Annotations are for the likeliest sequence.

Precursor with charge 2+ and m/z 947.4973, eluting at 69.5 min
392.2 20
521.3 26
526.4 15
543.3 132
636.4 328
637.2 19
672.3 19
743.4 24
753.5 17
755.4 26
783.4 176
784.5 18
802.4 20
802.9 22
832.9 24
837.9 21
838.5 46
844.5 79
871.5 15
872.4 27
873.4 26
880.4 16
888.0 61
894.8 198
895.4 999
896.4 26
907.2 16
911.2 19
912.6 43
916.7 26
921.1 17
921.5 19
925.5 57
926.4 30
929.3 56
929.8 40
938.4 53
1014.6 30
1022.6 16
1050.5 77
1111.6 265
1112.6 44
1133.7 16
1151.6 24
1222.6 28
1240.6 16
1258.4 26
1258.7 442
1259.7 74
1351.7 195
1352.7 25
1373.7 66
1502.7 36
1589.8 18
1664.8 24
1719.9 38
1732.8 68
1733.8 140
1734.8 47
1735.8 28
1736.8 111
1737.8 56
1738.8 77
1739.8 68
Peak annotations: y5 at 543.3; y6 at 672.3; y8 at 844.5; y10 at 1014.6; y11 at 1111.6; y12 at 1258.7; y13 at 1373.7; y14 at 1502.7; b1 at 392.2; b2 at 521.3; b3 at 636.4; b4 at 783.4; b5 at 880.4; b7 at 1050.5; b8 at 1151.6; b9 at 1222.6; b10 at 1351.7; b14 at 1719.9; y12-H2O at 1240.6; b8-H2O at 1133.7; a4 at 755.4; parent-H2O^2 at 938.4; b3 isotope at 637.2; b4 isotope at 784.5; y11 isotope at 1112.6; y12 isotope at 1259.7; b10 isotope at 1352.7
Peptide: [TMTpro]-SEDFPGITAEPTAVR
Probability correct: 99%
PTMs: a TMTpro tag on the N-terminus; Elemental formula: C77[13C]7H133N19[15N]2O28; Precursor error: -0.2 ppm; Share of listed intensity explained: 47%; Backbone bonds with an ion: 10 of 14; Organism: Streptomyces formicae; Observed mass: 1892.980 Da

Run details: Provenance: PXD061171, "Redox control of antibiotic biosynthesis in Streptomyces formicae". organism=Streptomyces formicae. Sample conditions: material: whole-cell biomass; medium: SFM agar; time: 5 days growth. Protease: trypsin. Fragment spectra were generated by CID and measured on Orbitrap Eclipse. Fragment masses are of low resolution, good to about 0.5 m/z.